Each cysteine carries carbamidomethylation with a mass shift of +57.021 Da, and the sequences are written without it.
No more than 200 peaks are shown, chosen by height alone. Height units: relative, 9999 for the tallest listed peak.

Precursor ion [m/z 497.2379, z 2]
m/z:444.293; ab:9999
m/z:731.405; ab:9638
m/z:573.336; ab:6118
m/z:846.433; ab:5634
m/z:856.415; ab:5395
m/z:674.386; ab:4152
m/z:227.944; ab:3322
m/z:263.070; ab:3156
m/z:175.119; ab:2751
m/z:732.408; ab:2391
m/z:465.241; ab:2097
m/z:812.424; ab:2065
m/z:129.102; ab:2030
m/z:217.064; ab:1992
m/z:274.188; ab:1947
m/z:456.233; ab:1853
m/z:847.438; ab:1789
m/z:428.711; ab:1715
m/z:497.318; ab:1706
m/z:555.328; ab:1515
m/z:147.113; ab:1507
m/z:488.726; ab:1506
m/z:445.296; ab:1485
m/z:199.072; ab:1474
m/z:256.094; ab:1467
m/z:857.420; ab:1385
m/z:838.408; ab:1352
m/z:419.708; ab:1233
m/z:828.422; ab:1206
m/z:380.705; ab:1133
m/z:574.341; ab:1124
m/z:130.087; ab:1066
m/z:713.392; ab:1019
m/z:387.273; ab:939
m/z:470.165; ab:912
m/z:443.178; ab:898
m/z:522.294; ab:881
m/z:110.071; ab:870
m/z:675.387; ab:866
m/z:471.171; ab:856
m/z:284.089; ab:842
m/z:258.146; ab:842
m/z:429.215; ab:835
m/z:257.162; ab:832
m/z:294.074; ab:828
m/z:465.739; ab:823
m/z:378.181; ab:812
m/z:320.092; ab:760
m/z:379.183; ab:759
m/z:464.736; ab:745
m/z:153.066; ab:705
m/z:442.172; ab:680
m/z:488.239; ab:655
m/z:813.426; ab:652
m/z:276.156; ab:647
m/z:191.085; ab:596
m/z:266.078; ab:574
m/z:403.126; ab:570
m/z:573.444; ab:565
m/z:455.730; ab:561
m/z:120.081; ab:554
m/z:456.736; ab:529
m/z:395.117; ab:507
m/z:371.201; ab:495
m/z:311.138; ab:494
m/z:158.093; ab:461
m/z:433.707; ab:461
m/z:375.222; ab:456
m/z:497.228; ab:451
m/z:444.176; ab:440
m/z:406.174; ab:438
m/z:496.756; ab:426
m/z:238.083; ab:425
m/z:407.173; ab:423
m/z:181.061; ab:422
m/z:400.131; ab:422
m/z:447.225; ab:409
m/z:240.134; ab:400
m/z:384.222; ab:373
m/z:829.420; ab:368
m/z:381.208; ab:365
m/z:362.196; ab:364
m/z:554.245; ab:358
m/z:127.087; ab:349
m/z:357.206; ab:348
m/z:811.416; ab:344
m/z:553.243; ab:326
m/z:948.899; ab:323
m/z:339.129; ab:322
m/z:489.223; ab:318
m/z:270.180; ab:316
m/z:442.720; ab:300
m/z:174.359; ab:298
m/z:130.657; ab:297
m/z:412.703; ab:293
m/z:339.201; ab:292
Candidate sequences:
1) M[Oxidation]DGTEGLVR [confident]
PTMs: oxidation on M1
Monoisotopic mass: 992.4597 Da
Explained intensity: 54%
Bonds covered: 8 of 8
Observed mass: 992.461 Da
Peak assignments: 158.093 y1-NH3 | 175.119 y1 | 199.072 b2-CH4SO | 256.094 b3-CH4SO | 257.162 y2-NH3 | 263.070 b2 | 270.180 int. GLV | 274.188 y2 | 320.092 b3 | 387.273 y3 | 403.126 b4-H2O | 444.293 y4 | 445.296 y4 13C | 465.241 prec-CH4SO^2 | 465.739 prec-CH4SO^2 13C | 488.726 prec-NH3^2 | 489.223 prec-NH3^2 13C | 555.328 y5-H2O | 573.336 y5 | 574.341 y5 13C | 674.386 y6 | 675.387 y6 13C | 713.392 y7-H2O | 731.405 y7 | 732.408 y7 13C | 828.422 y8-H2O | 829.420 y8-H2O 13C | 846.433 y8 | 847.438 y8 13C

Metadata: Species listed for the study: Mus musculus and Heterocephalus glaber. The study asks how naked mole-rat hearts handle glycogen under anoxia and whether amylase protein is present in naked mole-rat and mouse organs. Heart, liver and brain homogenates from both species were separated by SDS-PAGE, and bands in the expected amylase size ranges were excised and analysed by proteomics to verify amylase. The sample: extract: in-gel tryptic digest. The digest was prepared with trypsin. Data were collected with HCD fragmentation on Orbitrap Exploris 480.